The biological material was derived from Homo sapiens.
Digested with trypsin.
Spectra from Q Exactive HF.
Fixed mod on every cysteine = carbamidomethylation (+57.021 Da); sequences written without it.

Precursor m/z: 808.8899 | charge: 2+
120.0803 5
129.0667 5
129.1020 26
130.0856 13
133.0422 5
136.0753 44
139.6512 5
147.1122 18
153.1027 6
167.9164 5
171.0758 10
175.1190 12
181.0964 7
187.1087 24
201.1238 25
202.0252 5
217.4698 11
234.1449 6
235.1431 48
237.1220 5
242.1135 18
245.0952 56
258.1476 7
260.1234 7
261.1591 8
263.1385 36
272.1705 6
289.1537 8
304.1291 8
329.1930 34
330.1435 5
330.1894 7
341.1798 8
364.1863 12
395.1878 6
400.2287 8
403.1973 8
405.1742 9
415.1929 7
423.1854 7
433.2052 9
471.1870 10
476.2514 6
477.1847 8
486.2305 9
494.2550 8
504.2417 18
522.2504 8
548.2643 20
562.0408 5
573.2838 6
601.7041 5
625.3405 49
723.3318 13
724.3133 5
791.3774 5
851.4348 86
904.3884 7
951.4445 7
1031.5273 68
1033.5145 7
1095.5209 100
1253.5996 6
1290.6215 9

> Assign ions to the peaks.
y1 175.1190
y3 329.1930
y4 400.2287
y6 625.3405
y8 851.4348
y10 1095.5209
y10^2 548.2643
y12 1253.5996
b2 263.1385
b3 364.1863
b5 522.2504
y10-CH4SO 1031.5273
b4-H2O 433.2052
b5-H2O 504.2417
a2 235.1431
VT internal 201.1238
TSA-H2O internal 242.1135
PM[Oxidation] internal 245.0952
TSA internal 260.1234
PM[Oxidation]PE internal 471.1870
immonium Y 136.0753

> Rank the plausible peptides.
- YVTSAPM[Oxidation]PEPQAPGR (confidence 99%)

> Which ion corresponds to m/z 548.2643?
The ion y10^2 gives the peak at m/z 548.2643; it corresponds to the last 10 residues (PMPEPQAPGR), charge 2+.

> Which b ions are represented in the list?
b2, b3 and b5.